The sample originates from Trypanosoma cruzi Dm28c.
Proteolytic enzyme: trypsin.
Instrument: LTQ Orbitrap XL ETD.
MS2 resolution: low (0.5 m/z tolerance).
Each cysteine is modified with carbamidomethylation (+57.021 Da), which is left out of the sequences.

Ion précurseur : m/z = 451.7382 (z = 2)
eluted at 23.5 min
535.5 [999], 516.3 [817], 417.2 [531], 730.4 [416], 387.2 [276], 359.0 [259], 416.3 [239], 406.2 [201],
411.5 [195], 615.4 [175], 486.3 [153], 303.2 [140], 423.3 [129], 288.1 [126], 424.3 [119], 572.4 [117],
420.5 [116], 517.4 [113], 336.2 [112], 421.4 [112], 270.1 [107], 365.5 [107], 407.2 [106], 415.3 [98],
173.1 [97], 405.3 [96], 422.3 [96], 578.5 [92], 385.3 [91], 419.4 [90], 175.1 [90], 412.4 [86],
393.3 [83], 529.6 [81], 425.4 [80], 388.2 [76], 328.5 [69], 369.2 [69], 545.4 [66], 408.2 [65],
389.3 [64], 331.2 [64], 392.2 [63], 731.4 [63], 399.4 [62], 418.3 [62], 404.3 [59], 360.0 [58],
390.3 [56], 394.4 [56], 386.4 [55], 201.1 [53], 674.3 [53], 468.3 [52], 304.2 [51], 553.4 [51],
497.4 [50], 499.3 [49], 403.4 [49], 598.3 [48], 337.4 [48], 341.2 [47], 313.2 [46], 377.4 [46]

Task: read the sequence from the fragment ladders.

Precursor at m/z 451.7382 and 2+, hence neutral mass 901.462 Da.

Reading from the C-terminal end, the y series starts at water plus a proton (19.018):
y1 175.1: +156.1 = R
y2 303.2: +128.1 = K/Q
y3 417.2: +114.0 = N
y4 516.3: +99.1 = V
y5 615.4: +99.1 = V
y6 730.4: +115.0 = D
Last y -> MH+ (whole peptide): 172.1 = a gap (could be A + T, or D + G, in either order)

b series, N-terminal end first, starting from the mass of a proton (1.007):
b2 173.1: +172.1 = a gap (could be A + T, or D + G, in either order)
b3 288.1: +115.0 = D
b4 387.2: +99.1 = V
b5 486.3: +99.1 = V
The gap from the last b ion to the whole peptide (MH+, less water) is 398.2, which corresponds to a gap, left open

That gives <gap 172.1>DVVN(K/Q)R; these steps do not settle the rest.

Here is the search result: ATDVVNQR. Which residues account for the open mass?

AT accounts for the 172.1 gap (calc. 172.085).
Calculated mass 901.462 Da; observed 901.462 Da.

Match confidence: confident
Annotation: 173.1 b2, 175.1 y1, 270.1 b3-H2O, 288.1 b3, 303.2 y2, 369.2 b4-H2O, 387.2 b4, 388.2 b4+i, 416.3 y7²⁺, 417.2 y3, 418.3 y3+i, 468.3 b5-H2O, 486.3 b5, 499.3 y4-NH3, 516.3 y4, 517.4 y4+i, 598.3 y5-NH3, 615.4 y5, 730.4 y6, 731.4 y6+i